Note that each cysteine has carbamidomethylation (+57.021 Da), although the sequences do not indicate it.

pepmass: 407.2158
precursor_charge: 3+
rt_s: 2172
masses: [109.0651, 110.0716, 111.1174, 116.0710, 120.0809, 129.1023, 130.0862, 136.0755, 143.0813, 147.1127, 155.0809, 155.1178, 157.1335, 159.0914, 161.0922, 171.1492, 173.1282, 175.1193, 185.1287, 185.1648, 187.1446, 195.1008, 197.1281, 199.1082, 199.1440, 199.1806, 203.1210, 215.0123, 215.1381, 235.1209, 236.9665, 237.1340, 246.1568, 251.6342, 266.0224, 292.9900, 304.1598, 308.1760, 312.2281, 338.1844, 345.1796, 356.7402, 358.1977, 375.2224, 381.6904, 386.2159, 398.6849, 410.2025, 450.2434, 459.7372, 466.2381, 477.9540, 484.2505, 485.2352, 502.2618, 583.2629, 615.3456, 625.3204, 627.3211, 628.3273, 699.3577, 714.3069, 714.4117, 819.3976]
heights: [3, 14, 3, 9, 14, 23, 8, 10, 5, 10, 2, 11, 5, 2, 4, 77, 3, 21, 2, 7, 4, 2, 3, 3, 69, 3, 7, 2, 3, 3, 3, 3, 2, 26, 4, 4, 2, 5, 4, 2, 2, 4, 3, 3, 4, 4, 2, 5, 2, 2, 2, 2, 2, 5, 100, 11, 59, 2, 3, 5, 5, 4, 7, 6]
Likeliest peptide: KLEMLSQENK (confidence 50%)
Precursor neutral mass: 1218.626 Da
Annotated peaks:
- 147.1127: y1
- 502.2618: b4
- 251.6342: b4^2
- 615.3456: b5
- 308.1760: b5^2
- 130.0862: y1-NH3
- 484.2505: b4-H2O
- 485.2352: b4-NH3

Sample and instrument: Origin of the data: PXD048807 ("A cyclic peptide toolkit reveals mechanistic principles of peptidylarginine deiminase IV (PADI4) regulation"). In terms of species, the sample is from Mus musculus. Sample conditions: strain: E14 mouse embryonic stem cells; material: cell lysate; genotype: stable expression of human PADI4; extract: cyclic peptide pull-down. Protease used: trypsin. Acquisition: HCD on Q Exactive.